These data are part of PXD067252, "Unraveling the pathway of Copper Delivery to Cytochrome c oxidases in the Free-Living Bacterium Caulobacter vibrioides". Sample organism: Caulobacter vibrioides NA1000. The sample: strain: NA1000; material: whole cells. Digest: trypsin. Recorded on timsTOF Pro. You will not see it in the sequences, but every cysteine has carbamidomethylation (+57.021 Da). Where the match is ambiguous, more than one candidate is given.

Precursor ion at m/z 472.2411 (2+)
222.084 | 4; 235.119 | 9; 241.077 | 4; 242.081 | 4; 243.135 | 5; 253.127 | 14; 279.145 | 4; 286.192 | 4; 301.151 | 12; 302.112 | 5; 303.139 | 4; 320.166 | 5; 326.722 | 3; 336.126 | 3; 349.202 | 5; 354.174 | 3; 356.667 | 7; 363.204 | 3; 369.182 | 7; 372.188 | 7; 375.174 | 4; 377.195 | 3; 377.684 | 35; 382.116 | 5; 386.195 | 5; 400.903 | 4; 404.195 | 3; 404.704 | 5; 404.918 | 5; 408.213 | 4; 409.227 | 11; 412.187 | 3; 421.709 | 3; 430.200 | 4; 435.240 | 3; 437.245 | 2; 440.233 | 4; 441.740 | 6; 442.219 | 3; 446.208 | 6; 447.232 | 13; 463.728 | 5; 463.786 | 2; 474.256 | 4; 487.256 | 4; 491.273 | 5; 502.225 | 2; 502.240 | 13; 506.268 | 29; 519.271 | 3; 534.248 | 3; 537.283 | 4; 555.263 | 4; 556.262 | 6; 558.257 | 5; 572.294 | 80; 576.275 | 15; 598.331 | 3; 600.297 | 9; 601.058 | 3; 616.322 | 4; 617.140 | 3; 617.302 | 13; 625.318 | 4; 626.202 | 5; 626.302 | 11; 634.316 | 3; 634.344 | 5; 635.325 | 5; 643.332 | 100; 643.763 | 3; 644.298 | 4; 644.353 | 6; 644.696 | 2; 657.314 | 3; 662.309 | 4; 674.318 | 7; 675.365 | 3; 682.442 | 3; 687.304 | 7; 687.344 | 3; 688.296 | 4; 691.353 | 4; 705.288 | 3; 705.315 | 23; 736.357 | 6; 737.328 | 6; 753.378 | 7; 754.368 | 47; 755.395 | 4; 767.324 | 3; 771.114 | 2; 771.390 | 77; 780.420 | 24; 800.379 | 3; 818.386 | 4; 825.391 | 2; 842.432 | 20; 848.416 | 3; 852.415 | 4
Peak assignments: 643.332 (y5), 572.294 (y4), 771.390 (y6), 754.368 (y6-NH3), 377.684 (y6-NH3 2+), 842.432 (y7), 253.127 (y2), 301.151 (b3), 409.227 (y3), 626.302 (y5-NH3), 235.119 (y2-H2O), 674.318 (b6-NH3), 372.188 (b4), 386.195 (y6 2+), 463.728 (parent-NH3 2+), 555.263 (y4-NH3), 691.353 (b6), 519.271 (int QAYR), 354.174 (b4-H2O), 825.391 (y7-NH3)
Possible peptides:
1. TAQAYRPH (99%)
Modifications: none
Elemental formula: C41H62N14O12
Precursor error: +0.5 ppm
Intensity explained: 51%
Backbone bonds with an ion: 6 of 7
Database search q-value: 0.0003
Measured neutral mass: 942.468 Da
Specificity: one end was not made by the enzyme
Order taken from the database: P7-H8